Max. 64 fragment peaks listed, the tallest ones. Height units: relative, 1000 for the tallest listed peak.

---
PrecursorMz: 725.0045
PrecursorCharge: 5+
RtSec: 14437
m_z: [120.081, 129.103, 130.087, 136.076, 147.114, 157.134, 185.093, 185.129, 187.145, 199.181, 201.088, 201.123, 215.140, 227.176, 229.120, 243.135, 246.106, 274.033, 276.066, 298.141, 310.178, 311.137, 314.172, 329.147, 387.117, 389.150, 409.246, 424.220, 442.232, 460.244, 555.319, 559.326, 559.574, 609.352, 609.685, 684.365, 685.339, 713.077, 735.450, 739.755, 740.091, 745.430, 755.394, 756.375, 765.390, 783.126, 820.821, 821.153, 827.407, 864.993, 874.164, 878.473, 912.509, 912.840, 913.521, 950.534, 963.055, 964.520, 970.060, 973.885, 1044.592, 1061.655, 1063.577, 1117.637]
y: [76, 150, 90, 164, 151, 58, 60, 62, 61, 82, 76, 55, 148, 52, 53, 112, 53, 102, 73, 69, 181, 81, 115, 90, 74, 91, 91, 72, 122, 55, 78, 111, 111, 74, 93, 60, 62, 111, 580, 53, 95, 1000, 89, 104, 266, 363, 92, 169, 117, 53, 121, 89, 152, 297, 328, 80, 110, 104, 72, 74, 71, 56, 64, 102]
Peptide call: SGTTLLEALDC[+57.0215]ILPPTRPTDKPLRLPLQDVYK
Certainty: 90%
PTMs: carbamidomethylation on C11; Molecular formula: C162H270N42O49S; Explained intensity: 68%; Measured neutral mass: 3619.986 Da; Residues the ladder does not order: S1-T3, T4-L5, L6-E7, A8-L9, P15-T16, R17-D20, K21-D29
Peak identities: 129.103 (y1-H2O) | 130.087 (y1-NH3) | 136.076 (Imm-Y) | 147.114 (y1) | 157.134 (int(AL-CO)) | 185.129 (int(AL)) | 187.145 (int(TL-CO)) | 199.181 (int(LL-CO)) | 201.088 (int(EA)) | 201.123 (int(LD-CO)) | 215.140 (int(TL)) | 227.176 (int(LL)) | 229.120 (int(LD)) | 243.135 (int(LE)) | 246.106 (b3) | 276.066 (int(DC[+57.0215])) | 310.178 (y2) | 314.172 (int(LEA)) | 329.147 (b4-H2O) | 389.150 (int(LDC[+57.0215])) | 409.246 (y3) | 442.232 (b5-H2O) | 460.244 (b5) | 555.319 (b6-H2O) | 684.365 (b7-H2O) | 713.077 (y18+++) | 735.450 (y12++) | 745.430 (y19+++) | 755.394 (b8-H2O) | 783.126 (y20+++) | 820.821 (y21+++) | 821.153 (y21+++ M+1) | 874.164 (y22+++) | 912.509 (y23+++) | 912.840 (y23+++ M+1) | 970.060 (y16++) | 973.885 (y25+++) | 1117.637 (y19++)

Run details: Sample origin: Homo sapiens. Sample conditions: material: cell line; strain: IOSE397. Fragment ions were generated by HCD.